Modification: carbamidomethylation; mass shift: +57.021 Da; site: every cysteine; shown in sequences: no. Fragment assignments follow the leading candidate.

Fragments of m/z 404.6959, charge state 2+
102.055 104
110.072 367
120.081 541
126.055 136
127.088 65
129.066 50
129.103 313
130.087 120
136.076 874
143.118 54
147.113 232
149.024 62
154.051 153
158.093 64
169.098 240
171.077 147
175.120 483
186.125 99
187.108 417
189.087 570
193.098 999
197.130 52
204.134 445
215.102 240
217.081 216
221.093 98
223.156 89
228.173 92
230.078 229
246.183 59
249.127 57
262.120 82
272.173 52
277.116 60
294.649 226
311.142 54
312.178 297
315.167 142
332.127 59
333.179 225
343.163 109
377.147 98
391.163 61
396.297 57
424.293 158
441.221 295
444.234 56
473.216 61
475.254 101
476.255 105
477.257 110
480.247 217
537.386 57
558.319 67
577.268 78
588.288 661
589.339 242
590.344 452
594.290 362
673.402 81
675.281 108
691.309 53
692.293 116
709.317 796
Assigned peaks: 147.113 is y1+ +K, 204.134 is y2+ +G, 333.179 is y3+ +E, 480.247 is y4+ +F, 594.290 is y5+ +N, 709.317 is y6+ +D, 215.102 is b2+ +VD, 129.103 is y1-H2O+, 130.087 is y1-NH3+, 186.125 is y2-H2O+, 315.167 is y3-H2O+, 577.268 is y5-NH3+, 691.309 is y6-H2O+, 692.293 is y6-NH3+, 187.108 is a2+, 377.147 is int DNF, 391.163 is int NFE, 102.055 is immonium E, 120.081 is immonium F
Suggested sequence: VDNFEGK
Reliability: 99%
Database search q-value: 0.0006 | Protein match: BAG family molecular chaperone regulator 3 (BAG3, O95817) | Protein positions: 439-445 | Species: Homo sapiens | Specificity: one end was not made by the enzyme | Residues the ladder does not order: none

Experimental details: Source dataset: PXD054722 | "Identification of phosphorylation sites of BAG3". Source species: Homo sapiens. Proteolysis: trypsin. Instrument and fragmentation method: Q Exactive, HCD.